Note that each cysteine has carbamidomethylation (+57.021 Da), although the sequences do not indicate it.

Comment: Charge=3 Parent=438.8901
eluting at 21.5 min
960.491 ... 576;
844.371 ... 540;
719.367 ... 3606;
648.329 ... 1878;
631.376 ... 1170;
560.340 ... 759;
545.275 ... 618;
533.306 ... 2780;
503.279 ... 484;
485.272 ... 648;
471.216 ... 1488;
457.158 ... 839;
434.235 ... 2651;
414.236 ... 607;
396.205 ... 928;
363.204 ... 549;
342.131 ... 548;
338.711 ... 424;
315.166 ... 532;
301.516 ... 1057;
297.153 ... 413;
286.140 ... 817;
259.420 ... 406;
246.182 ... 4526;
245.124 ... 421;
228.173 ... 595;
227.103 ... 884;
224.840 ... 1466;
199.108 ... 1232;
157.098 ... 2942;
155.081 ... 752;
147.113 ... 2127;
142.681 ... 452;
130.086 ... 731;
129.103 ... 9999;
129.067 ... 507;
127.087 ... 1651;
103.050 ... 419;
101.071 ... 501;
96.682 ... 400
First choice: AGPEDDVAAKDVK
Match confidence: secure, 99%
Chemical formula: C55H91N15O22
Precursor error: +1.6 ppm
Matched intensity: 48%
Backbone bonds with an ion: 7 of 12
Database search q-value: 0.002
Observed mass: 1313.648 Da
Residues the ladder does not order: A1-G2, D5-V7, A9-D11
Ions assigned: y1 = 147.113, y2 = 246.182, y5 = 560.340, y6 = 631.376, y9 = 960.491, y10 2+ = 545.275, y11 3+ = 396.205, b2 = 129.067, y1-H2O = 129.103, y1-NH3 = 130.086, y8-H2O 2+ = 414.236, a2 = 101.071, internal DVA = 286.140, internal AKD = 315.166, internal PED = 342.131, internal PEDD = 457.158

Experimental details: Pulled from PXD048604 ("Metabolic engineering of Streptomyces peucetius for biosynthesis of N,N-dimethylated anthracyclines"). The sample under study is from Streptomyces peucetius subsp. caesius. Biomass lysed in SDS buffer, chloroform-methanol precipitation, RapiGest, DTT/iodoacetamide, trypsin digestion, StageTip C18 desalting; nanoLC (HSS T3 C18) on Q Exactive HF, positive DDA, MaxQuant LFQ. Protease for the digest: trypsin. Fragmentation by HCD; spectra measured on Q Exactive HF.